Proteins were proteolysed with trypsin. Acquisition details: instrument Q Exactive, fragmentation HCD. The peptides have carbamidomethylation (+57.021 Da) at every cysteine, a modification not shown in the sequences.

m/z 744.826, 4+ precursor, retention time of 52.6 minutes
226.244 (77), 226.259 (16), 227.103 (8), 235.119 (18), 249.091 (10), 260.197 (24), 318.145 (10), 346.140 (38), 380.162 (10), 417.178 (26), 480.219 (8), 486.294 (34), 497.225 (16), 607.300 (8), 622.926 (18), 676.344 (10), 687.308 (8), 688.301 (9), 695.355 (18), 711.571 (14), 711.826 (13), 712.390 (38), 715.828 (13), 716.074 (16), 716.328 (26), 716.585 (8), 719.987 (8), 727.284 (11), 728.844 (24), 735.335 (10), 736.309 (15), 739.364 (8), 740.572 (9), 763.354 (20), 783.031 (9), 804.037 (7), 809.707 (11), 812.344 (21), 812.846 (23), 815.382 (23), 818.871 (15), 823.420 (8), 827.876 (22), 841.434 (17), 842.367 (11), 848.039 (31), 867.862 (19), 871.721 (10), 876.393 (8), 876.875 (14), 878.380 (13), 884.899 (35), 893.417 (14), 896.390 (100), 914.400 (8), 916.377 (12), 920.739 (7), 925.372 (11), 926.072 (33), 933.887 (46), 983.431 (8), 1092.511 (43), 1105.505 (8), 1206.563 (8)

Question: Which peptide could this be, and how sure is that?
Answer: EAYAPHTSGPVNES[Phospho]GGEDEKEPEPELK (confidence 99%)

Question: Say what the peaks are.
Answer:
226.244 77 unknown
226.259 16 unknown
227.103 8 EP internal
235.119 18 PH internal
249.091 10 unknown
260.197 24 y2
318.145 10 unknown
346.140 38 b3-H2O
380.162 10 unknown
417.178 26 b4-H2O
480.219 8 PHTSG internal
486.294 34 y4
497.225 16 b10-H2O++
607.300 8 y10++
622.926 18 y16+++
676.344 10 unknown
687.308 8 unknown
688.301 9 y18+++
695.355 18 y6-NH3
711.571 14 unknown
711.826 13 unknown
712.390 38 y6
715.828 13 unknown
716.074 16 unknown
716.328 26 unknown
716.585 8 unknown
719.987 8 unknown
727.284 11 unknown
728.844 24 y13++
735.335 10 unknown
736.309 15 unknown
739.364 8 unknown
740.572 9 parent-NH3++++
763.354 20 y14-H3PO4++
783.031 9 unknown
804.037 7 unknown
809.707 11 unknown
812.344 21 y14++
812.846 23 y14++ iso1
815.382 23 unknown
818.871 15 unknown
823.420 8 y7-H2O
827.876 22 y15-H3PO4++
841.434 17 y7
842.367 11 unknown
848.039 31 y23+++
867.862 19 y15-H2O++
871.721 10 y24+++
876.393 8 unknown
876.875 14 unknown
878.380 13 unknown
884.899 35 y16-H3PO4++
893.417 14 unknown
896.390 100 b9-H2O
914.400 8 b9
916.377 12 unknown
920.739 7 unknown
925.372 11 y16-NH3++
926.072 33 y25+++
933.887 46 y16++
983.431 8 unknown
1092.511 43 b11-H2O
1105.505 8 y21-H3PO4++
1206.563 8 b12-H2O

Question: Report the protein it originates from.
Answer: Protein CHROMATIN REMODELING 4 (CHR4, F4KBP5), residues 1341 to 1367 (not unique: other genes encoding it, 3).